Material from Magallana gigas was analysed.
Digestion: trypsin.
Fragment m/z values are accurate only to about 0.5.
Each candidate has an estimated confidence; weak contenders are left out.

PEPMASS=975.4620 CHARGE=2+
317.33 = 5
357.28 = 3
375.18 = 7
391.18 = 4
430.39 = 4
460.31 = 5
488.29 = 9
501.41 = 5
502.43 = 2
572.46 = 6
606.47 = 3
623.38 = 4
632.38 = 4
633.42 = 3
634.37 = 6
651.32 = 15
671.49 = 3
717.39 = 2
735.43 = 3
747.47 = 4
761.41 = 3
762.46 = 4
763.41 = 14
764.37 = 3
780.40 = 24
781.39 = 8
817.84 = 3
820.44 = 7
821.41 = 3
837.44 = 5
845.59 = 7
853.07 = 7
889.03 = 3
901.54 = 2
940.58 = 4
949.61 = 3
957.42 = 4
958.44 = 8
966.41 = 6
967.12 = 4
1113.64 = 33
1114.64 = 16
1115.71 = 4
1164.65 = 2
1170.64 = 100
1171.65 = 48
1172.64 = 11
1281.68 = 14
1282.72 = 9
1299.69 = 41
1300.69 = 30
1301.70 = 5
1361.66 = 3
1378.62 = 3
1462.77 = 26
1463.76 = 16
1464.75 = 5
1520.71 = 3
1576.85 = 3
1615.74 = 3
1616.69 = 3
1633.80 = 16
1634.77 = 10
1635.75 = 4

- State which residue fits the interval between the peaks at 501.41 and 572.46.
  Between the peaks lies a gap of 71.05, matching alanine (A), for which the residue mass is 71.04.

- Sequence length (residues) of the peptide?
  A total of 18 residues.

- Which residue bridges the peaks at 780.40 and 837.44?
  A difference of 57.04 is observed; it matches glycine (G), residue mass 57.02.

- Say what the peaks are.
  317.33 y3, 357.28 b3-H2O, 375.18 b3, 430.39 y4, 460.31 a4, 488.29 b4, 501.41 y5, 572.46 y6, 623.38 a5, 634.37 b5-NH3, 651.32 b5, 671.49 y7, 762.46 b6-H2O, 763.41 b6-NH3, 764.37 b6-NH3 M+1, 780.40 b6, 781.39 b6 M+1, 820.44 b7-NH3, 821.41 b7-NH3 M+1, 837.44 b7, 845.59 y16(2+), 901.54 y9, 1113.64 y11, 1114.64 y11 M+1, 1164.65 b10, 1170.64 y12, 1171.65 y12 M+1, 1281.68 y13-H2O, 1282.72 y13-H2O M+1, 1299.69 y13, 1300.69 y13 M+1, 1361.66 b12-NH3, 1378.62 b12, 1462.77 y14, 1463.76 y14 M+1, 1520.71 b14, 1615.74 b15-H2O, 1616.69 b15-NH3, 1633.80 b15, 1634.77 b15 M+1

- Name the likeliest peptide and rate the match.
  {"MENLYEGPDDDVAAIAVK": "99%"}

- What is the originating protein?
  Uncharacterized protein (CGI_10017178, K1QFW9), residues 362 to 379; the same sequence is also encoded elsewhere (other genes: 2).

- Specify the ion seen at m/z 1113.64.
  What appears at m/z 1113.64 is y11, namely the last 11 residues (PDDDVAAIAVK), charge 1+.

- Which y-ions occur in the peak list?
  y3, y4, y5, y6, y7, y9, y11, y12, y13, y14 and y16.